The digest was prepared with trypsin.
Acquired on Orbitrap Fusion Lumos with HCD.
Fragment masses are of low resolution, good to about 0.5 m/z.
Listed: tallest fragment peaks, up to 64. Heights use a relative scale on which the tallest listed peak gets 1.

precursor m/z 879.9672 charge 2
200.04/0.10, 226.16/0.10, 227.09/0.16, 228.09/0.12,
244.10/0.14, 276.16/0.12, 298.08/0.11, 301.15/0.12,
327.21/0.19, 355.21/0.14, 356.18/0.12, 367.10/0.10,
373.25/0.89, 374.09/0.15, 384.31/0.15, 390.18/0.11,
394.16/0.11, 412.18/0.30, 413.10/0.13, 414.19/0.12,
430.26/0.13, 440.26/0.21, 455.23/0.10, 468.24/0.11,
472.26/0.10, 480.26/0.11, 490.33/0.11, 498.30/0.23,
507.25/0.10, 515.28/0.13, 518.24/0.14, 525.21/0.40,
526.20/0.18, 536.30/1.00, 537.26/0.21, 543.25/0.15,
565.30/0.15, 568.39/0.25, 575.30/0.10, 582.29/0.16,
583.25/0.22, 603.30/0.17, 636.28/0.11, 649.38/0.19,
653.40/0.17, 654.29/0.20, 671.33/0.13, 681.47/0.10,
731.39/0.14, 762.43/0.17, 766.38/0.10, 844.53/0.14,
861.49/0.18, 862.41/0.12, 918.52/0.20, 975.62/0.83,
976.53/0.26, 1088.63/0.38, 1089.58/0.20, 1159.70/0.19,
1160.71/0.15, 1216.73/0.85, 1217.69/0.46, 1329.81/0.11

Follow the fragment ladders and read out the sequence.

Precursor record: m/z 879.9672 | charge 2+ | neutral mass 1757.920 Da.

y ions in order from the C-terminus, measured from water plus a proton (19.018):
y2 276.16: +257.14 = possibly A + W, or E + K/Q, or R + T (order not shown)
y3 373.25: +97.09 = P
y4 536.30: +163.05 = Y
y5 649.38: +113.08 = L/I
y6 762.43: +113.05 = L/I
y7 861.49: +99.06 = V
y8 918.52: +57.03 = G
y9 975.62: +57.10 = G
y10 1088.63: +113.01 = L/I
y11 1159.70: +71.07 = A
y12 1216.73: +57.03 = G
y13 1329.81: +113.08 = L/I
Difference between MH+ and the last y ion: 429.12 = a stretch that the mass alone does not identify

b-ion series, N-terminus onward, starting at 1.007 (a proton):
b? 430.26: +429.25 = a stretch that the mass alone does not identify
b? 543.25: +112.99 = L/I
b? 671.33: +128.08 = possibly K/Q, or A + G (order not shown)

These steps get as far as {429.25}LGALGGVLLYP{257.14}, leaving the gaps open. L stands for leucine or isoleucine, which have the same mass.

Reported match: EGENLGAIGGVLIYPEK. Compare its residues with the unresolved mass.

429.25 = EGEN (calculated 429.150)
257.14 = EK (calculated 257.138)
Calculated mass 1757.920 Da; observed 1757.920 Da.

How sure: very high, 99%
Interpreted peaks: 276.16 (y2); 298.08 (b3-H2O); 355.21 (y3-H2O); 373.25 (y3); 374.09 (y3+i); 412.18 (b4-H2O); 430.26 (b4); 515.28 (a5); 525.21 (b5-H2O); 536.30 (y4); 537.26 (y4+i); 543.25 (b5); 582.29 (b6-H2O); 583.25 (b6-NH3); 649.38 (y5); 653.40 (b7-H2O); 654.29 (b7-NH3); 671.33 (b7); 762.43 (y6); 766.38 (b8-H2O); 844.53 (y7-NH3); 861.49 (y7); 862.41 (y7+i); 918.52 (y8); 975.62 (y9); 976.53 (y9+i); 1088.63 (y10); 1089.58 (y10+i); 1159.70 (y11); 1160.71 (y11+i); 1216.73 (y12); 1217.69 (y12+i); 1329.81 (y13)